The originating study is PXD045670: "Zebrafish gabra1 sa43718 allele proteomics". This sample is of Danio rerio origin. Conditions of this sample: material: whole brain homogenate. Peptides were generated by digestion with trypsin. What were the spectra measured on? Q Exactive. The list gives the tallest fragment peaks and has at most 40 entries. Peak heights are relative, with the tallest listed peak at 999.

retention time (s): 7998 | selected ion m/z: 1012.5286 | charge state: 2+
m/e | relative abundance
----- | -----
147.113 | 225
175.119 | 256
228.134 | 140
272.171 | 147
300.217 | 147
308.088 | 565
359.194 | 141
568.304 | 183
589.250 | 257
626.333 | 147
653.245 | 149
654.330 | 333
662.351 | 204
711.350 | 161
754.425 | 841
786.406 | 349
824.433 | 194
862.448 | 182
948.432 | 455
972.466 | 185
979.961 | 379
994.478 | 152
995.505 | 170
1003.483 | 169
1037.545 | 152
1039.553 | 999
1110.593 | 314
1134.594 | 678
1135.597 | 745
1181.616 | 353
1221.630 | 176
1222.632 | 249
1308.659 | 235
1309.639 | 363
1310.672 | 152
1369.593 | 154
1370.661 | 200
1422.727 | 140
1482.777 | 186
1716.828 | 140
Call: VVTLESDVAAPGVPEQERK [90%]
Bond coverage: 6 of 18
Protein: Zinc finger protein 318 isoform X1 (znf318, A0AC58H3P5)
Precursor neutral mass: 2023.043 Da
Residues whose order the peaks leave open: V1-E5, S6-V8, P11-V13, P14-R18
Fragment annotation: 147.113 = y1, 786.406 = y6, 1039.553 = y9, 1110.593 = y10, 1181.616 = y11, 1482.777 = y14